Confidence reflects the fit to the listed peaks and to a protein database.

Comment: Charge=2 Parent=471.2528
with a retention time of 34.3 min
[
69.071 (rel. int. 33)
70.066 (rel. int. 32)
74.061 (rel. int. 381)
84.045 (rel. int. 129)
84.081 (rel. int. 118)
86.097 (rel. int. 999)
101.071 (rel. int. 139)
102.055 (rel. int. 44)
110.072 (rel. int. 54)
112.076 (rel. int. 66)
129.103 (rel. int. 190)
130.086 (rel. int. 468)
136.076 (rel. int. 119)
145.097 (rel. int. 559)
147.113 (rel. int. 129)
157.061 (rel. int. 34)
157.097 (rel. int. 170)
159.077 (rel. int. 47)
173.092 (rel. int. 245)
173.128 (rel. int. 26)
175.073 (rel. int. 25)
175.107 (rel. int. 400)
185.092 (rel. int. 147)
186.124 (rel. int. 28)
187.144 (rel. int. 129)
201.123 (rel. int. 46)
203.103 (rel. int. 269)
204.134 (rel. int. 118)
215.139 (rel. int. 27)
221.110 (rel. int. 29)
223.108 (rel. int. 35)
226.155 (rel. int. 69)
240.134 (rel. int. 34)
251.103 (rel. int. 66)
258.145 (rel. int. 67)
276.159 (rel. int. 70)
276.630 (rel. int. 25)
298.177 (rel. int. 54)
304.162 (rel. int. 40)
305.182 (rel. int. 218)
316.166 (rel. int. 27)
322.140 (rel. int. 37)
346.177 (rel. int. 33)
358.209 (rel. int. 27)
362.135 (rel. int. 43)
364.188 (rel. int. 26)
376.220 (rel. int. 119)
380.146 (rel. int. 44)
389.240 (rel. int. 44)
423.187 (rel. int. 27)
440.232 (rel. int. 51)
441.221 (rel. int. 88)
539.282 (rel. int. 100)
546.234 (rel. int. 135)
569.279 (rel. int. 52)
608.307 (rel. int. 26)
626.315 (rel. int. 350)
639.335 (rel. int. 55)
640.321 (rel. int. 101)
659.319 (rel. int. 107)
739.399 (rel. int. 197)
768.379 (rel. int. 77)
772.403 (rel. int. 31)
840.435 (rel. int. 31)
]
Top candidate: TTISYATGK [90%]
Modified residues: none | Formula: C41H68N10O15 | Bond coverage: 7 of 8 | Protein match: Uncharacterized protein (PBR_1968, D8DWD8) | Position in protein: 294-302 | Protein's organism: Segatella baroniae | Stretches of unproven order: none
Fragment assignments: 74.061: a1; 84.081: immonium K-NH3; 86.097: immonium L/I; 129.103: y1-H2O; 130.086: y1-NH3; 136.076: immonium Y; 145.097: int(AT-CO); 147.113: y1; 159.077: int(TG); 173.092: int(AT); 173.128: int(IS-CO); 175.107: a2; 185.092: b2-H2O; 186.124: y2-H2O; 187.144: int(TI-CO); 201.123: int(IS); 203.103: b2; 204.134: y2; 215.139: int(TI); 223.108: int(SY-CO); 251.103: int(SY); 298.177: b3-H2O; 305.182: y3; 322.140: int(SYA); 346.177: int(ISY-H2O); 358.209: y4-H2O; 364.188: int(ISY); 376.220: y4; 423.187: int(SYAT); 539.282: y5; 608.307: y6-H2O; 626.315: y6; 739.399: y7

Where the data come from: Taxon: Segatella baroniae B14. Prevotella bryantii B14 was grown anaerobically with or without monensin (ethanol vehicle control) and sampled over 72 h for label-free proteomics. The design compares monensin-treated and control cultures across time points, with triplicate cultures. The enzyme used for digestion was trypsin. Data were collected with HCD fragmentation on Q Exactive HF.